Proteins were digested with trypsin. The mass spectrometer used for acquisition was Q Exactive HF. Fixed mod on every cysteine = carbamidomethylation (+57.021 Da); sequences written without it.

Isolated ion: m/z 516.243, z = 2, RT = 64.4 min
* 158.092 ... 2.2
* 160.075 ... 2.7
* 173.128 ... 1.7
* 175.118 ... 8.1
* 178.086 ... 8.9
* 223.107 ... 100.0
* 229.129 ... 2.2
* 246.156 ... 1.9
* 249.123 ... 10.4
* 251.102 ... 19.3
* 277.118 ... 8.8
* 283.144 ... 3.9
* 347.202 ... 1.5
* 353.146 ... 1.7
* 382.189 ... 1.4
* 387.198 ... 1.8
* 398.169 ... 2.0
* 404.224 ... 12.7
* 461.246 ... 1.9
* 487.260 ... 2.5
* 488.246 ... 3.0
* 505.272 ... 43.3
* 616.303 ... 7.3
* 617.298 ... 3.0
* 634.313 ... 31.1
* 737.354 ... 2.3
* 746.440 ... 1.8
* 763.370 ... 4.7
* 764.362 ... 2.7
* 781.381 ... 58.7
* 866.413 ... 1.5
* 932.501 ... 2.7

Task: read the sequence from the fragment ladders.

Charge 2+ and m/z 516.243 put the neutral mass of the precursor at 1030.471 Da.

Series: y; read from: C-terminus; start: water plus a proton (19.018):
y1 175.118: +156.100 = R
y2 246.156: +71.038 = A
y3 347.202: +101.046 = T
y4 404.224: +57.022 = G
y5 505.272: +101.048 = T
y6 634.313: +129.041 = E
y7 781.381: +147.068 = F
From the last y ion to the intact peptide (MH+): 250.10 = a gap that fits S + Y (order open)

b ladder, starting at 1.007 for a proton, read from the N-terminus:
b2 251.102: +250.095 = a gap that fits S + Y (order open)
b3 398.169: +147.067 = F

From these steps alone: [250.095 Da]FETGTAR.

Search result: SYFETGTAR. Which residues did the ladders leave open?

Gap 250.095 -> SY (250.095)
Calculated mass 1030.472 Da; observed 1030.471 Da.

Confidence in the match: 99%
What each peak is: y1-17 at 158.092, y1 at 175.118, a2 at 223.107, y2-17 at 229.129, y2 at 246.156, int(FE-28) at 249.123, b2 at 251.102, int(FE) at 277.118, y3 at 347.202, y7-18(2+) at 382.189, y4-17 at 387.198, b3 at 398.169, y4 at 404.224, y5-18 at 487.260, y5-17 at 488.246, y5 at 505.272, y6-18 at 616.303, y6 at 634.313, y7-18 at 763.370, y7 at 781.381